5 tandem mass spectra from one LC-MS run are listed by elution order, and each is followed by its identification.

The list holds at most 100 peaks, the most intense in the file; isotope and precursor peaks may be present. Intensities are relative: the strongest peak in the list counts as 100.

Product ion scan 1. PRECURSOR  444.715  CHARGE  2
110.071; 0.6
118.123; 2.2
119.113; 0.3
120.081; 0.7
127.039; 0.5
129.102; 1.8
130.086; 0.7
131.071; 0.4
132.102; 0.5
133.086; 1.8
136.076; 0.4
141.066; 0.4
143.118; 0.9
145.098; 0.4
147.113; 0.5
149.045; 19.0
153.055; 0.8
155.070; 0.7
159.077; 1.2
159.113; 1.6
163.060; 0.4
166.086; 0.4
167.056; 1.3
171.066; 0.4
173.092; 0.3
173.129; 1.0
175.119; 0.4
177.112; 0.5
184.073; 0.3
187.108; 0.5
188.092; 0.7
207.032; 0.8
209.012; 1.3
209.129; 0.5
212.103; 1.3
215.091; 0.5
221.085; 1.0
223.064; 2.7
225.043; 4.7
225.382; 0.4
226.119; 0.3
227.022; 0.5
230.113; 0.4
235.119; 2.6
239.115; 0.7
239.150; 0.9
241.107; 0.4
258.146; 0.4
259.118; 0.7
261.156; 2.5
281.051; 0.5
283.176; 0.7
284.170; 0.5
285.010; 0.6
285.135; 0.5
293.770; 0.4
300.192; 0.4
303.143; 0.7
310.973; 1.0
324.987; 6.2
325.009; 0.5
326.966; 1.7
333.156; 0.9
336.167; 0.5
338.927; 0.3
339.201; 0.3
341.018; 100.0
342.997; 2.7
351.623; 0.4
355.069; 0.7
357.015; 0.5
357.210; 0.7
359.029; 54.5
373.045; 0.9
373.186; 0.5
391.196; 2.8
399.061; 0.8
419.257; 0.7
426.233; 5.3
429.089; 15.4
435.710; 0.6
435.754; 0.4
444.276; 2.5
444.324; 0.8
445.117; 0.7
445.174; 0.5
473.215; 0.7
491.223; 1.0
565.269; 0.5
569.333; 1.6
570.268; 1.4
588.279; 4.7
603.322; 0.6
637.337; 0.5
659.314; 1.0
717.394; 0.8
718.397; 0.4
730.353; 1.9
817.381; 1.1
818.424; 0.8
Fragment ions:
588.279  y5
730.353  y7
570.268  y5-H2O
212.103  b3-H2O
159.077  b2
817.381  y8
659.314  y6
491.223  y4
473.215  y4-H2O
120.081  Imm-F
110.071  Imm-H
435.710  precursor-H2O²⁺
166.086  y1
141.066  b2-H2O
230.113  b3
Hits:
1. ASAAPHTSF 0.90

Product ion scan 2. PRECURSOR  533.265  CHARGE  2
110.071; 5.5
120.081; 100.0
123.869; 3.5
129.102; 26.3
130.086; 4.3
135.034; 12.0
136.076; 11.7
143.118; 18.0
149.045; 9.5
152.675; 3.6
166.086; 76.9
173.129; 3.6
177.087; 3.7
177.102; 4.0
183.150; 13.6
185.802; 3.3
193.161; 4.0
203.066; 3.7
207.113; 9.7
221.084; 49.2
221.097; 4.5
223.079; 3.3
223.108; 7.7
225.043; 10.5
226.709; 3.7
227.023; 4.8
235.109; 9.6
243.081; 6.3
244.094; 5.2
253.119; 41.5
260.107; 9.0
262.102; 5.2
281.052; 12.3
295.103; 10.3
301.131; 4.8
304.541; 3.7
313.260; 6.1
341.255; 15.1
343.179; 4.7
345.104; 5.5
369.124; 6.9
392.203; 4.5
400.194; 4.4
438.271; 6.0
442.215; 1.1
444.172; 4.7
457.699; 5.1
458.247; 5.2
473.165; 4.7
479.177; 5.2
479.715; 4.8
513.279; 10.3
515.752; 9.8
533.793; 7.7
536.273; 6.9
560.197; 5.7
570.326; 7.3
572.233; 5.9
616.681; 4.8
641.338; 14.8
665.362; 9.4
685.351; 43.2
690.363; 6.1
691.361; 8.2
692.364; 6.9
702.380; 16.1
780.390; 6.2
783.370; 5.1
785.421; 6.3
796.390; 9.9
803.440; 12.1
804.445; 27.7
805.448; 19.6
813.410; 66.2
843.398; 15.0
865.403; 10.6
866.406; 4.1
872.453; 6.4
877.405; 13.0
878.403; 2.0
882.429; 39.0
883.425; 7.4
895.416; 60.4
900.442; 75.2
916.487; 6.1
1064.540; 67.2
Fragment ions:
120.081  Imm-F
166.086  y1
900.442  b8
813.410  b7
685.351  b6
253.119  y2
882.429  b8-H2O
341.255  b3
796.390  b7-NH3
235.109  y2-H2O
883.425  b8-H2O 13C
570.326  b5
872.453  a8
785.421  a7
313.260  a3
438.271  b4-NH3
345.104  NDD internal
479.177  y4-NH3
244.094  DQ internal
444.172  VNDD internal
473.165  NDDQ internal
343.179  b6²⁺
442.215  b8-NH3²⁺
Hits:
1. KIVNDDQSF 0.99

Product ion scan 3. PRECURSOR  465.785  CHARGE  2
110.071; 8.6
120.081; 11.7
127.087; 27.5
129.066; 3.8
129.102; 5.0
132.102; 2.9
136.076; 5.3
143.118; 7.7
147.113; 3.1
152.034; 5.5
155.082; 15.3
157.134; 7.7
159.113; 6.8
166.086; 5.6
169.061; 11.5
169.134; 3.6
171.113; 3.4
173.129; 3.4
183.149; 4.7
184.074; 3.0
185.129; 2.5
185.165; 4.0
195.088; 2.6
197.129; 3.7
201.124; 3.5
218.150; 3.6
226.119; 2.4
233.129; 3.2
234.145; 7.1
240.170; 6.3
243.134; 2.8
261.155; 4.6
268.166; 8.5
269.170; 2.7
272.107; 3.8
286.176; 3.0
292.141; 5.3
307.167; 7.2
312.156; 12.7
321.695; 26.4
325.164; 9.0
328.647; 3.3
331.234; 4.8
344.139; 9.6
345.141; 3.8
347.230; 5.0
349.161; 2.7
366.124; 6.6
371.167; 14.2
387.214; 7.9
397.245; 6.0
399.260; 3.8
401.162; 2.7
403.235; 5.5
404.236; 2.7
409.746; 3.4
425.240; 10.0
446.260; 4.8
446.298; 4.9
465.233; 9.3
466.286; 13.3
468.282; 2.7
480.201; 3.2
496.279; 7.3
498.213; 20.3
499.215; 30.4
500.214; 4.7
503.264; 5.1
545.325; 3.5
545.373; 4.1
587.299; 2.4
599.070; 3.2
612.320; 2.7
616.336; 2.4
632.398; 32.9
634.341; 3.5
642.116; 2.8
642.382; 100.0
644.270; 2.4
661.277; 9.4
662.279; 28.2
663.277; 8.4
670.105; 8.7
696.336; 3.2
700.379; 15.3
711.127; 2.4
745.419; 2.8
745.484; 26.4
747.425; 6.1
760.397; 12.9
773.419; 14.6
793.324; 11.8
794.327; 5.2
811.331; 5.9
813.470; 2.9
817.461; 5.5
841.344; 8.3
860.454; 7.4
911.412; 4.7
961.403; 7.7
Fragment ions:
632.398  y6
745.484  y7
169.061  b2-NH3
234.145  y2
129.102  y1-H2O
347.230  y3
446.298  y4
147.113  y1
Hits:
1. GQISVVISK 0.90
Probable co-eluting peptide: ASMPVDIAK (2+, m/z 466.25): y2 218.150, y3 331.234, y4 446.260, y6 642.382, y7 773.419, y8 860.454

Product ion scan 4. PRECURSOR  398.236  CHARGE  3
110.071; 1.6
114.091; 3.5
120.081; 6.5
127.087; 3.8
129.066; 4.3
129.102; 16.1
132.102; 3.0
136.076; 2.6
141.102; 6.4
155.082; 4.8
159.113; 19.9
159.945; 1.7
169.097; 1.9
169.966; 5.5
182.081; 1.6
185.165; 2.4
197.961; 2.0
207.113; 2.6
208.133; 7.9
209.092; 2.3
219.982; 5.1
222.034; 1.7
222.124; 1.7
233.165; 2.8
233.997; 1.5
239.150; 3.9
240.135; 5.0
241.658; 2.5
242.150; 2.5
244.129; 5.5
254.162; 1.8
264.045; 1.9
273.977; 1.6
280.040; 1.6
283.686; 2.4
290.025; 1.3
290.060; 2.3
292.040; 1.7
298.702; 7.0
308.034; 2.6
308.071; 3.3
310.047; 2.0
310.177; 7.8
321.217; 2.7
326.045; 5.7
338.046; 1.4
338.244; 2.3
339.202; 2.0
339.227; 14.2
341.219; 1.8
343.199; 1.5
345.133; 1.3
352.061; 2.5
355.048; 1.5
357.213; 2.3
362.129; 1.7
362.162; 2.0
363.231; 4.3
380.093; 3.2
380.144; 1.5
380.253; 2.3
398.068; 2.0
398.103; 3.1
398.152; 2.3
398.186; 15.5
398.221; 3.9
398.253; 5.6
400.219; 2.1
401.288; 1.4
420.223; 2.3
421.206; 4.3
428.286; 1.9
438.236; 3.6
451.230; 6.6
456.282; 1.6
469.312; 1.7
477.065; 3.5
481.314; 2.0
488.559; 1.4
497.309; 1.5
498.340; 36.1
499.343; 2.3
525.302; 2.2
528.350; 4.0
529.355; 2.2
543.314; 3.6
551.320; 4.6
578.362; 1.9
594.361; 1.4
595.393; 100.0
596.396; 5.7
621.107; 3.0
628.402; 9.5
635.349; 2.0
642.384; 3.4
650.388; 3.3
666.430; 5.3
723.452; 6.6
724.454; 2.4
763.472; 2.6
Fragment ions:
159.113  a2
310.177  y2
551.320  y4
421.206  y3-NH3
438.236  y3
543.314  b5
642.384  b6
650.388  y5
136.076  Imm-Y
763.472  y6
420.223  y3-H2O
525.302  b5-H2O
169.097  b2-H2O
182.081  y1
497.309  b9-H2O²⁺
Hits:
1. SVDKIVIQKY 0.90

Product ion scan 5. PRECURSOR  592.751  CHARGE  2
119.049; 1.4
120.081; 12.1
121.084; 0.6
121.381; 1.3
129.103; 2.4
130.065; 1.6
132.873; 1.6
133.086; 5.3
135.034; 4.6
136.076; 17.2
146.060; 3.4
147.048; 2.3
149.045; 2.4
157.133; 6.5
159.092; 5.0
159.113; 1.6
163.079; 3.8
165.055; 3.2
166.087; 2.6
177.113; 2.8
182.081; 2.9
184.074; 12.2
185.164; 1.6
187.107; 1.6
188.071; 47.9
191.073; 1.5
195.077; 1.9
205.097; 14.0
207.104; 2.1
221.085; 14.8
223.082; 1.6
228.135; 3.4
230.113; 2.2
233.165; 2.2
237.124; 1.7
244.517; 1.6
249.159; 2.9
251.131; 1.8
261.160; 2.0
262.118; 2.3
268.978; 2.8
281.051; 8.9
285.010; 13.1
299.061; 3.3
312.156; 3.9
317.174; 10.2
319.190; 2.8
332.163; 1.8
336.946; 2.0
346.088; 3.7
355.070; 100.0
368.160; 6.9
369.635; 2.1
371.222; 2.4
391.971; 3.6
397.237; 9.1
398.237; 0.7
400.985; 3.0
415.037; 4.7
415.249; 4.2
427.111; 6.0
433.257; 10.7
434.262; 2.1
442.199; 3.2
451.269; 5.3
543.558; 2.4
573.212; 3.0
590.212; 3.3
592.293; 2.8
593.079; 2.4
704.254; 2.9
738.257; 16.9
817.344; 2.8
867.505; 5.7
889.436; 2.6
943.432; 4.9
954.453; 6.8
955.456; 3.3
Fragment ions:
136.076  Imm-Y
205.097  y1
368.160  y2
159.092  Imm-W
228.135  b2
573.212  b5
704.254  b6
817.344  b7
Hits:
1. VQDDDMLYW 0.90

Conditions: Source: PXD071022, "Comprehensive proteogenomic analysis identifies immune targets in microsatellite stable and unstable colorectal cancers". The sample comes from Homo sapiens. The peptides were analyzed without enzymatic digestion. Spectra were acquired on Orbitrap Ascend.